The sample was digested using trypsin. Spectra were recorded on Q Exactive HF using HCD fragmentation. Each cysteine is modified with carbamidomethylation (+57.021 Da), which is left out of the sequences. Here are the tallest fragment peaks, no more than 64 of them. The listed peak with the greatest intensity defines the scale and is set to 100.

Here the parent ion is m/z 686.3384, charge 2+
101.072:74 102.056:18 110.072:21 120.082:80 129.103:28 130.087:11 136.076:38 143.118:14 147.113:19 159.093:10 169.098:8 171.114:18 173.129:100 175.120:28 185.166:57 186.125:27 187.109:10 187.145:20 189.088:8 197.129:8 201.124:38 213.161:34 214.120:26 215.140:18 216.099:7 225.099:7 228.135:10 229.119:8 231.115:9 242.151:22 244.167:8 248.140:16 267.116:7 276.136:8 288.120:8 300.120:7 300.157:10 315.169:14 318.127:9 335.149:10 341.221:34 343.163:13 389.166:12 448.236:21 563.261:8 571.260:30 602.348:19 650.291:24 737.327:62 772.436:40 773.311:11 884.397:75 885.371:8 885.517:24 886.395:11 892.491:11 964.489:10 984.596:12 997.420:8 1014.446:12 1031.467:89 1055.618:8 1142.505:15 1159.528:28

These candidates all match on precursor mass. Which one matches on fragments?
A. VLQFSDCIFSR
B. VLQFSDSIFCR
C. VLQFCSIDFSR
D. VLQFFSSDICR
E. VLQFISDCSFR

Answer D: VLQFFSSDICR. b and y ions matched in the spectrum: 6 for A, 7 for B, 6 for C, 11 for D and 6 for E.

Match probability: 90%
What each peak is: 175.120 = y1 | 335.149 = y2 | 448.236 = y3 | 563.261 = y4 | 650.291 = y5 | 737.327 = y6 | 884.397 = y7 | 1031.467 = y8 | 1159.528 = y9 | 213.161 = b2 | 341.221 = b3 | 318.127 = y2-NH3 | 1014.446 = y8-NH3 | 1142.505 = y9-NH3 | 571.260 = y9-H2O²⁺ | 185.166 = a2 | 201.124 = int. DI-CO | 229.119 = int. DI | 242.151 = int. LQ | 248.140 = int. QF-CO | 276.136 = int. QF | 101.072 = imm Q | 120.082 = imm F